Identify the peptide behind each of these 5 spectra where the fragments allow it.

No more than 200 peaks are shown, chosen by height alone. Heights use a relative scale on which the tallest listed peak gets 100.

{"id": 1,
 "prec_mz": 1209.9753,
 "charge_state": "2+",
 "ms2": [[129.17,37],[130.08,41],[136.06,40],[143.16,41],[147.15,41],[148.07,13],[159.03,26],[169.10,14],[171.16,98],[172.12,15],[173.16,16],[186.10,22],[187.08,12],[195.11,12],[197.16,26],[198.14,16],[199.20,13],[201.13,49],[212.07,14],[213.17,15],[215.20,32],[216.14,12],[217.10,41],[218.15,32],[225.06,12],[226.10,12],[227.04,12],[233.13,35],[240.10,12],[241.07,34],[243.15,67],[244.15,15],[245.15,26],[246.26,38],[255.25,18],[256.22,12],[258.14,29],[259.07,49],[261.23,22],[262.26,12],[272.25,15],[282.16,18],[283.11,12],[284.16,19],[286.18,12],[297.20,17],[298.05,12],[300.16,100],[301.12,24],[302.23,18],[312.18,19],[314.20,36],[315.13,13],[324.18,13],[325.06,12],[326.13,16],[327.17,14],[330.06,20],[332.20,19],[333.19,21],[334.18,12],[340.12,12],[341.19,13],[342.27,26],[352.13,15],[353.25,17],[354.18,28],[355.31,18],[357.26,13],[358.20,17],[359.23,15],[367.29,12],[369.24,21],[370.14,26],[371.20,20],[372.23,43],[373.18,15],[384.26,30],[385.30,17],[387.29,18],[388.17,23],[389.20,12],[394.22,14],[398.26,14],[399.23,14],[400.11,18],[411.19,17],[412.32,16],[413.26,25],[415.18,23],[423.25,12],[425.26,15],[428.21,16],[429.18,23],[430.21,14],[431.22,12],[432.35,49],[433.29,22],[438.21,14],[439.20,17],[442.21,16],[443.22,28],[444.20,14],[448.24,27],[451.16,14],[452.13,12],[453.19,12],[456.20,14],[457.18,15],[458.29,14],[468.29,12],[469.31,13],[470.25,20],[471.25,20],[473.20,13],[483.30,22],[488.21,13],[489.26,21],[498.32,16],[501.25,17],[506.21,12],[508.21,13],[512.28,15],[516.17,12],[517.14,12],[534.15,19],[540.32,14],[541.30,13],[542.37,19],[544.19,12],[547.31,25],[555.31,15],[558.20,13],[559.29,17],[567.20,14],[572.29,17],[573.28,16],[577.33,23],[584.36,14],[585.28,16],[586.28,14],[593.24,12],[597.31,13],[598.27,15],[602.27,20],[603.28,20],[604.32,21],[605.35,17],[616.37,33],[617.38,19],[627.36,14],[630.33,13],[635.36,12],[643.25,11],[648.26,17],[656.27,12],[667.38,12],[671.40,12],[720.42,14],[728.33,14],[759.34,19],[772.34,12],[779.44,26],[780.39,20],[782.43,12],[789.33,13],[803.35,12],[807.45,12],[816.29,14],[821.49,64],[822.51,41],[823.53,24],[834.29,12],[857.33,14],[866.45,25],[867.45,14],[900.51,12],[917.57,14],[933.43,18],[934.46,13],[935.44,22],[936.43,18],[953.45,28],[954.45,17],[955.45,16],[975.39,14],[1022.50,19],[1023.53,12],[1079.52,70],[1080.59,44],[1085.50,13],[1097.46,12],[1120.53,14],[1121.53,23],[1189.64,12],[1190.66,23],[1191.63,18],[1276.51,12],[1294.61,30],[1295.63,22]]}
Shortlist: no confident match

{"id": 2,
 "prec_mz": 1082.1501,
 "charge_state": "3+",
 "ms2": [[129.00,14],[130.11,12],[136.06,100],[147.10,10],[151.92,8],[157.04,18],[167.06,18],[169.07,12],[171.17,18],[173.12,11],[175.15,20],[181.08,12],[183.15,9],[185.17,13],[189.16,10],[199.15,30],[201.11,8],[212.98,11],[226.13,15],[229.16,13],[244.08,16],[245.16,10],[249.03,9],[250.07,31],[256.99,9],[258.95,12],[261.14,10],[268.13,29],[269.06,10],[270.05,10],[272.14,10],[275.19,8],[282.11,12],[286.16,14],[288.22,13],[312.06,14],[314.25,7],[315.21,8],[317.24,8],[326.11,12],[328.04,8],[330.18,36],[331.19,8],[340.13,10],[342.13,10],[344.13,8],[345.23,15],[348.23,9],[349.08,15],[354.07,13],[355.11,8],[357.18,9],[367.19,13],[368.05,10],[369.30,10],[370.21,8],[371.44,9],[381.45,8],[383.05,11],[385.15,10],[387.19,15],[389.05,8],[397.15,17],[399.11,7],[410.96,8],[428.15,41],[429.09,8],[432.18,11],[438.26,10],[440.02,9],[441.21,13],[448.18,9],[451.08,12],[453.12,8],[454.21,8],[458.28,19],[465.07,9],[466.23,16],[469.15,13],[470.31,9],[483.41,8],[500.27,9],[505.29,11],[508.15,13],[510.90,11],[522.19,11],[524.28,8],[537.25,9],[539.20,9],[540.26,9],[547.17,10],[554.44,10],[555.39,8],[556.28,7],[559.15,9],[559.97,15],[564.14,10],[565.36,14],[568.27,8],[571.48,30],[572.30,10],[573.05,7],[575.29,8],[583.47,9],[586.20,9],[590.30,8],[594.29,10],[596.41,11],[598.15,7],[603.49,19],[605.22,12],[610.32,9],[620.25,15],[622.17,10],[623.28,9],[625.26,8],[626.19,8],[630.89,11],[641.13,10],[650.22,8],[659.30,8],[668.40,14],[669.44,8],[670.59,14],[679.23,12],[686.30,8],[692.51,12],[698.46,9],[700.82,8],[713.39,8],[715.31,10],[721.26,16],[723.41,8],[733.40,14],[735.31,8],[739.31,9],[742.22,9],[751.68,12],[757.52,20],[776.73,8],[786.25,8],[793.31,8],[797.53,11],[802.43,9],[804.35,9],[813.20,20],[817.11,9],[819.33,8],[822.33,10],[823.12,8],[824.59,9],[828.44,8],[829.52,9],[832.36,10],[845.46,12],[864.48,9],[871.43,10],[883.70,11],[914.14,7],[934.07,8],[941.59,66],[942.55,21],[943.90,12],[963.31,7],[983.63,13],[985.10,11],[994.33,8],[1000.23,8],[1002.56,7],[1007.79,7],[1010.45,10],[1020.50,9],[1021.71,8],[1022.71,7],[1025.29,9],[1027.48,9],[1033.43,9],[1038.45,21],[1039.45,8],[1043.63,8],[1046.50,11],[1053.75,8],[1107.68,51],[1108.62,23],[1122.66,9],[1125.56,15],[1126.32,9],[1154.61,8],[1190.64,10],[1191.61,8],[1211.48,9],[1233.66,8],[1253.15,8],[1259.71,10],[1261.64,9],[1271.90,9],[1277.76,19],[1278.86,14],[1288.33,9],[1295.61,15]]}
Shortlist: not identified

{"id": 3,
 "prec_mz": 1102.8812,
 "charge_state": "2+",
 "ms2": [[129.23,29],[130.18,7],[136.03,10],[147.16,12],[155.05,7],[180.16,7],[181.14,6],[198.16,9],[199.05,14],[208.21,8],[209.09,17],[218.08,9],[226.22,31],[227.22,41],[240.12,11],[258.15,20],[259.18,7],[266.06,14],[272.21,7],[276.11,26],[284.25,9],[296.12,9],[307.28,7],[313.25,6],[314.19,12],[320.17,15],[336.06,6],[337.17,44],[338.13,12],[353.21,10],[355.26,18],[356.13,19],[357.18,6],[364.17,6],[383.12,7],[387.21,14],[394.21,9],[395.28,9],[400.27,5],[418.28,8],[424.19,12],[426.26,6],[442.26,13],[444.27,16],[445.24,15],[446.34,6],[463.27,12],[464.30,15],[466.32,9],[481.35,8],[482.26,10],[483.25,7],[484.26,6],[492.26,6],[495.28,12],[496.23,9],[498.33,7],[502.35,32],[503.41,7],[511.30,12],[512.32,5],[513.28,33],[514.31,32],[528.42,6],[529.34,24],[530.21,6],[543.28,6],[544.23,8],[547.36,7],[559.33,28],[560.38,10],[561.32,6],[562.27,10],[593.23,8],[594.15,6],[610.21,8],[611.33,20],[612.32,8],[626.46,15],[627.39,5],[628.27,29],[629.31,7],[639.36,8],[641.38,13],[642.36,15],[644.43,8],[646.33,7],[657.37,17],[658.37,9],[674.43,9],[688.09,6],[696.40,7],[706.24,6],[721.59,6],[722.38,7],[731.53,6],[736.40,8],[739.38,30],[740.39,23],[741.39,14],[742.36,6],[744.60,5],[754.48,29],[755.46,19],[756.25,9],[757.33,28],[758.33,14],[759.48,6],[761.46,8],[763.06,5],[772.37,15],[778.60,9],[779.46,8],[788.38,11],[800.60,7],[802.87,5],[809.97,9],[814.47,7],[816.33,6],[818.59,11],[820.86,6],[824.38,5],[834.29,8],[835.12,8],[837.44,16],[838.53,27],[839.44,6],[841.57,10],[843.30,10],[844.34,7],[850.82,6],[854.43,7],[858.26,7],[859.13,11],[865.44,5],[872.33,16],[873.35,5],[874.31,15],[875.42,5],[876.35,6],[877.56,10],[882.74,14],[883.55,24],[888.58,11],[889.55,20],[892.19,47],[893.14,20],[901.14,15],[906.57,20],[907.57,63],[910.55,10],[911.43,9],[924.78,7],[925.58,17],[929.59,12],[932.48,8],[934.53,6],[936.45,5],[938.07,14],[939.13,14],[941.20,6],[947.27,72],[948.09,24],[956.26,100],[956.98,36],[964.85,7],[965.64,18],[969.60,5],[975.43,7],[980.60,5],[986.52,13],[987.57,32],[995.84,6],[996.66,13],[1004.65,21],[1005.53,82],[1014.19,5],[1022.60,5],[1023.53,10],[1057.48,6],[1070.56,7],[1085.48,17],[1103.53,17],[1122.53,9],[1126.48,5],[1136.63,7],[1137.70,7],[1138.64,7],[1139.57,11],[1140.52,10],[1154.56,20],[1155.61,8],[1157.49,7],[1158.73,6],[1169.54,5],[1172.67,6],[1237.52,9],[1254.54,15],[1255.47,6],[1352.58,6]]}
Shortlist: {"KPESSKDS(ph)S(ph)EDES(ph)GPEEK": "high"}
Intensity explained: 20%; Order taken from the database: K1-P2, S8-S13, P15-E16
Labelled peaks:
- y(1), 147.16
- a(2), 198.16
- b(2)-H2O, 208.21
- b(2)-NH3, 209.09
- b(2), 226.22
- y(2)-H2O, 258.15
- y(2), 276.11
- b(3)-H2O, 337.17
- b(3), 355.26
- y(3)-H2O, 387.21
- b(4)-H2O, 424.19
- b(4), 442.26
- y(4), 502.35
- y(4) isotope, 503.41
- b(5)-H2O, 511.30
- b(5), 529.34
- b(5) isotope, 530.21
- y(5), 559.33
- y(5) isotope, 560.38
- y(6)-H3PO4, 628.27
- y(6)-H3PO4 isotope, 629.31
- b(6)-H2O, 639.36
- b(6), 657.37
- b(6) isotope, 658.37
- b(7)-H2O, 754.48
- y(7)-H3PO4, 757.33
- y(7)-H3PO4 isotope, 758.33
- b(7), 772.37
- y(8)-H3PO4, 872.33
- y(8)-H3PO4 isotope, 873.35

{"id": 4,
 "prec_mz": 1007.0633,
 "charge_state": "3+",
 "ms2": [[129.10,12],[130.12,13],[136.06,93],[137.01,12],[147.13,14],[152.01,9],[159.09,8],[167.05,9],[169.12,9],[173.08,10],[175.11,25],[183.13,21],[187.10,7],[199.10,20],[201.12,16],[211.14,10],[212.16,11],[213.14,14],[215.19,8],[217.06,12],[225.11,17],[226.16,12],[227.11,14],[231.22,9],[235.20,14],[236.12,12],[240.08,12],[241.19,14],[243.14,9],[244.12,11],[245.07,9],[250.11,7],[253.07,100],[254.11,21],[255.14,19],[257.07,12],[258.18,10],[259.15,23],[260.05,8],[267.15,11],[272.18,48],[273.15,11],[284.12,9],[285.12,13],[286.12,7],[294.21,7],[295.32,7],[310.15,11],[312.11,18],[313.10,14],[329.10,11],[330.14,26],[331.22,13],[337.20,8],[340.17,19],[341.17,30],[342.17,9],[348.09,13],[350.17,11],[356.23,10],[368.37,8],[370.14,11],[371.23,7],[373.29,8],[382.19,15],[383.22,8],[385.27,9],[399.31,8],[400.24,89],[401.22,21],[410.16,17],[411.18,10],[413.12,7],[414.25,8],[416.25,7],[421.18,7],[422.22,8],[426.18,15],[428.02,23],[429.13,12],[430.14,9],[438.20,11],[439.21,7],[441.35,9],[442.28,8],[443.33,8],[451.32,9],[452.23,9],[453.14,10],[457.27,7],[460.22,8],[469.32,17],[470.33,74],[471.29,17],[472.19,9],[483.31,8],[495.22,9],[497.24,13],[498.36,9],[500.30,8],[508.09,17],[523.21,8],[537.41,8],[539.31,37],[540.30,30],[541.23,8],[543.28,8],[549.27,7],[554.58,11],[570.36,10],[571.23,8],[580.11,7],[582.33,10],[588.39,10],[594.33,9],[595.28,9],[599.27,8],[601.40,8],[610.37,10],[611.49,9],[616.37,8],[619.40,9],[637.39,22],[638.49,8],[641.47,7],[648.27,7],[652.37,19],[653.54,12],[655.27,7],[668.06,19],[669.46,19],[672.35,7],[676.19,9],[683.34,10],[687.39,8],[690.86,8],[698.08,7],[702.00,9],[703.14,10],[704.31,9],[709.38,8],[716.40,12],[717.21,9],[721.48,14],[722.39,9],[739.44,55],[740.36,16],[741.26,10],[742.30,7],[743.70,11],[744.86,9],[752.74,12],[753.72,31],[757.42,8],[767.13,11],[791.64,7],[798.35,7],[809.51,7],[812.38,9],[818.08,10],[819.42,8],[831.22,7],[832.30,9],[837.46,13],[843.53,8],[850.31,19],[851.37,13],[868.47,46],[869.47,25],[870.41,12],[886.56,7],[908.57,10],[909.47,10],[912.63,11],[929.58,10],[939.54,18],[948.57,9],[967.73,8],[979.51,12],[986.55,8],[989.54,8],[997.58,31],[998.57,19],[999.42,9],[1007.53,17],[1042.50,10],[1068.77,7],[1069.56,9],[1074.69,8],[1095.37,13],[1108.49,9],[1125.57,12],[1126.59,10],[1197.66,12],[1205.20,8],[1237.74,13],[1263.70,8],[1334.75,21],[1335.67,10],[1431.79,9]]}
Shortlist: {"DHFPIEEAEEEDTSS(ph)QEESIS(ph)PTPR": "very low", "DHFPIEEAEEEDTS(ph)SQEESIS(ph)PTPR": "very low", "DHFPIEEAEEEDT(ph)SSQEESIS(ph)PTPR": "very low", "DHFPIEEAEEEDTSS(ph)QEESISPT(ph)PR": "very low"}
Labelled peaks, assuming the first:
- y(1), 175.11
- b(2), 253.07
- y(2), 272.18
- y(3)-NH3, 356.23
- y(3), 373.29
- b(3)-H2O, 382.19
- b(3), 400.24
- b(3) isotope, 401.22
- y(4), 470.33
- y(4) isotope, 471.29
- b(4), 497.24
- y(5)-H3PO4, 539.31
- b(5), 610.37
- y(5), 637.39
- y(5) isotope, 638.49
- b(12)^2 or b(6)-H2O, 721.48
- b(6) or y(12)^2, 739.44
- y(14)-H3PO4^2, 798.35
- y(7)-H2O, 819.42
- y(7), 837.46
- b(7), 868.47
- b(7) isotope, 869.47
- b(8), 939.54
- y(9)-H3PO4, 997.58
- y(9)-H3PO4 isotope, 998.57
- y(10)-H3PO4, 1125.57
- y(10)-H3PO4 isotope, 1126.59
- b(10), 1197.66

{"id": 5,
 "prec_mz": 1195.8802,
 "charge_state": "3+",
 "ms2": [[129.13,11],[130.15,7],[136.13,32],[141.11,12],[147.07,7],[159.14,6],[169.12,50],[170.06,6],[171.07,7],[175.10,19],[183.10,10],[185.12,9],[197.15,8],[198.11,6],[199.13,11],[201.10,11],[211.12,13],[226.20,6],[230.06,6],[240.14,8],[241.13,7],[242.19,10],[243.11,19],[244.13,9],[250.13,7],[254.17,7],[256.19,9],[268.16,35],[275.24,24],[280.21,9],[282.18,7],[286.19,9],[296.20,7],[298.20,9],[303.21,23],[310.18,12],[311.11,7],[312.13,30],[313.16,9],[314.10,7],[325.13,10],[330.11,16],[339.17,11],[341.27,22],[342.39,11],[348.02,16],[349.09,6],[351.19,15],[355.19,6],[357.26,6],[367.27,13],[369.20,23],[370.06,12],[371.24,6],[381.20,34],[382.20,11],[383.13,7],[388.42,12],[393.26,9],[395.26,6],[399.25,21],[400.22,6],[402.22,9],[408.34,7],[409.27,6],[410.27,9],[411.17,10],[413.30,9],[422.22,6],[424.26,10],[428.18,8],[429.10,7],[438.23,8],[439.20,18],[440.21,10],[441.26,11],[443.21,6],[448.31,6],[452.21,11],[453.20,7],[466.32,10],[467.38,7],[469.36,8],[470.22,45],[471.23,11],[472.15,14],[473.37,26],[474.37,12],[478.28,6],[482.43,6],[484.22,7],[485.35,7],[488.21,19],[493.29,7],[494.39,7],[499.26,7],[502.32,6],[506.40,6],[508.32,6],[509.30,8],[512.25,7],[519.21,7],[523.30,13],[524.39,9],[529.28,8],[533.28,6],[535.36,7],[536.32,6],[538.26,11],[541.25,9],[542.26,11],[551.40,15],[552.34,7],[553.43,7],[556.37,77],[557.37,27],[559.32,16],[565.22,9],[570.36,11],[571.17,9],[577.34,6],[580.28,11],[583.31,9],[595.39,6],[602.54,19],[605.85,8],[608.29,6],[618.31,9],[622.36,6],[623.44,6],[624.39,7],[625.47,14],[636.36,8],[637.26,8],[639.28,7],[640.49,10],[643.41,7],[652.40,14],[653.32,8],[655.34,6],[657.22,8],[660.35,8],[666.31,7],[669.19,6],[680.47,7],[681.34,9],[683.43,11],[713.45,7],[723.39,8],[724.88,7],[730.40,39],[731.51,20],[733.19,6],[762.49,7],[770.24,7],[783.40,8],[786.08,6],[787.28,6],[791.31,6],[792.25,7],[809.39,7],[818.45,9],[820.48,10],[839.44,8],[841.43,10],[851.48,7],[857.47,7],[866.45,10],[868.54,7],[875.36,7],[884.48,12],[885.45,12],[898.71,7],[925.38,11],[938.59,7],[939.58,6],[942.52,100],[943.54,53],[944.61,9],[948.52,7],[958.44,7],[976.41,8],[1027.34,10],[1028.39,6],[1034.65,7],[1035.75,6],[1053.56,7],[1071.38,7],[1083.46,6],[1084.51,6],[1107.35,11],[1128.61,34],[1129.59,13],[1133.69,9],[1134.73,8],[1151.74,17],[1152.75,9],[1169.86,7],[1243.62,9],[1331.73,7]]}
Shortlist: {"GPSPLVTMTPAVPAVT(ph)PVDEESSDGEPDQEAVQR": "low", "GPSPLVTMTPAVPAVTPVDEESS(ph)DGEPDQEAVQR": "very low", "GPSPLVTMTPAVPAVTPVDEES(ph)SDGEPDQEAVQR": "very low", "GPSPLVTMT(ph)PAVPAVTPVDEESSDGEPDQEAVQR": "very low"}
Labelled peaks, assuming the first:
- y(1), 175.10
- b(3), 242.19
- y(2)-NH3, 286.19
- y(2), 303.21
- b(4), 339.17
- y(3), 402.22
- y(4), 473.37
- b(6), 551.40
- b(6) isotope, 552.34
- b(7), 652.40
- y(6)-NH3, 713.45
- y(6), 730.40
- y(6) isotope, 731.51
- b(8), 783.40
- b(9), 884.48
- y(8), 942.52
- y(8) isotope, 943.54
- b(11)-H2O, 1034.65
- y(9)-H2O, 1053.56
- y(10), 1128.61
- y(10) isotope, 1129.59
- b(12)-H2O, 1133.69
- b(12), 1151.74
- b(12) isotope, 1152.75
- y(11), 1243.62

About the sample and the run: Sample organism: Mus musculus. Mass spectrometer: Orbitrap Fusion Lumos. Fragments were measured at unit resolution, so match them within 0.5 m/z.